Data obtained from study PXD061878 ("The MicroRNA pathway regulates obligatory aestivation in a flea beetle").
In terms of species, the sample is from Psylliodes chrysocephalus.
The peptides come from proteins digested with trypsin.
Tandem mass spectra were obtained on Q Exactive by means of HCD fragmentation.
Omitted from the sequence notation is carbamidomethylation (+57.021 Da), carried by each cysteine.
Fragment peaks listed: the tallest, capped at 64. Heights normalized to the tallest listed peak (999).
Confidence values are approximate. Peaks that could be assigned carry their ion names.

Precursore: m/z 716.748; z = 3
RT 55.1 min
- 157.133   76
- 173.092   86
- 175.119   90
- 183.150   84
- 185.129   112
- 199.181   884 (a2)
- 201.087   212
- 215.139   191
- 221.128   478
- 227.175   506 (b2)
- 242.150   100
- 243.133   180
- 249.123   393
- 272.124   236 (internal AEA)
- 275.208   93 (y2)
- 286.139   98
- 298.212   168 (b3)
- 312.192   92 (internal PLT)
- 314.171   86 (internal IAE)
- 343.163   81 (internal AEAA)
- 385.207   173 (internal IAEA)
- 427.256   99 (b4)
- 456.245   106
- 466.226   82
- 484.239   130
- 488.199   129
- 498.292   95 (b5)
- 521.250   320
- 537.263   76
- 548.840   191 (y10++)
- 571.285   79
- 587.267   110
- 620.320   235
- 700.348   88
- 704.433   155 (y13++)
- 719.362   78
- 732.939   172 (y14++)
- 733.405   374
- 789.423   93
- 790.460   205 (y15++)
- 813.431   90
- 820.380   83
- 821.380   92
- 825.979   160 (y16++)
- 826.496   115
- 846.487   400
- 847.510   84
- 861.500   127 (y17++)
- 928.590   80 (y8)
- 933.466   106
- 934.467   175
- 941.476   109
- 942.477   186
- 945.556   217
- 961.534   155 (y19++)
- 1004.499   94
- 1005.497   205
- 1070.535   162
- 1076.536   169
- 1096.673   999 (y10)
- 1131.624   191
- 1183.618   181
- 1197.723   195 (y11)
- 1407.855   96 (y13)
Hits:
  IIAEAAN[Deamidated]GPLTPAADQILLKK (confident)
Mods: deamidation on N7 | Elemental formula: C97H166N24O30 | Share of listed intensity explained: 43% | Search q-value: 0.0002 | Protein's organism: Psylliodes chrysocephalus | Neutral mass: 2147.222 Da | Residues whose order the peaks leave open: P9-L10, P12-A13, A14-L19